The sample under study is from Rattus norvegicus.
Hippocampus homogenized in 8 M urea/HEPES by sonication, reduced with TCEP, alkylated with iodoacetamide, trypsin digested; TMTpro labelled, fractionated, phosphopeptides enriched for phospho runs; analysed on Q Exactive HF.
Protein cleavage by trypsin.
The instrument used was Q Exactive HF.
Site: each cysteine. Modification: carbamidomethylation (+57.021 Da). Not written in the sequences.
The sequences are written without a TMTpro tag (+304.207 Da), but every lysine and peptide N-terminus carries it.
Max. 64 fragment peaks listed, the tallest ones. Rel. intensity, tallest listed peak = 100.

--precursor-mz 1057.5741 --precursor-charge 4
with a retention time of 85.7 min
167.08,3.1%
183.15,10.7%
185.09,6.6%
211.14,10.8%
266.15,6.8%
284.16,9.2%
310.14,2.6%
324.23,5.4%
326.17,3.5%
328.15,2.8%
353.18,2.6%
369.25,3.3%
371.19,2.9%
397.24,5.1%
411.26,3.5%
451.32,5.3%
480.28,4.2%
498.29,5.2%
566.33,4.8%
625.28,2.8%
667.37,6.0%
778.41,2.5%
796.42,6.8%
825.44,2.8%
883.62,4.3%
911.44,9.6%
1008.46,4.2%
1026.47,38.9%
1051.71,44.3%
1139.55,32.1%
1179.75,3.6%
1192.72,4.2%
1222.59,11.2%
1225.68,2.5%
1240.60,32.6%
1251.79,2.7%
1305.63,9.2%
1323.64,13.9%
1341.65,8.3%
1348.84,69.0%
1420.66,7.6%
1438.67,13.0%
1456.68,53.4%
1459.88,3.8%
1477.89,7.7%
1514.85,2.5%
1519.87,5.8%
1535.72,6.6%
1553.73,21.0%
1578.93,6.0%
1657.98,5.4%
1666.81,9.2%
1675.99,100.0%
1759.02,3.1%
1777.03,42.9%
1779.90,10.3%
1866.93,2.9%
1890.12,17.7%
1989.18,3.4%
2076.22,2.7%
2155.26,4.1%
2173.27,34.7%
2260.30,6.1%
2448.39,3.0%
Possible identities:
1. GGFTEDDLTTDPLLSTSPSVITPTEPAEPAKK (prob. 99%)
PTMs: only the fixed ones
Molecular formula: C169[13C]21H307N37[15N]6O63
Monoisotopic mass: 4226.2668 Da
Precursor mass error: +0.1 ppm
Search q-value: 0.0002
Measured neutral mass: 4226.267 Da
Residues whose order the peaks leave open: G1-F3, A27-E28, P29-A30
Peak labels: 167.08 internal SP-18, 183.15 internal PL-28, 185.09 internal SP, 211.14 internal PL, 266.15 internal PSV-18, 284.16 internal PSV, 310.14 internal PTE-18, 324.23 internal PLL, 326.17 internal DPL, 328.15 internal PTE, 371.19 internal SPSV, 397.24 internal PSVI, 411.26 internal PLLS, 451.32 y1, 498.29 internal PSVIT, 566.33 b3, 625.28 internal PTEPAE, 667.37 b4, 778.41 b5-18, 796.42 b5, 883.62 y2, 911.44 b6, 1008.46 b7-18, 1026.47 b7, 1051.71 y4, 1139.55 b8, 1222.59 b9-18, 1240.60 b9, 1251.79 y6, 1323.64 b10-18, 1341.65 b10, 1348.84 y7, 1438.67 b11-18, 1456.68 b11, 1459.88 y8-18, 1477.89 y8, 1535.72 b12-18, 1553.73 b12, 1578.93 y9, 1657.98 y10-18, 1666.81 b13, 1675.99 y10, 1759.02 y11-18, 1777.03 y11, 1779.90 b14, 1866.93 b15, 1890.12 y12, 1989.18 y13, 2076.22 y14, 2155.26 y15-18, 2173.27 y15, 2260.30 y16, 2448.39 y18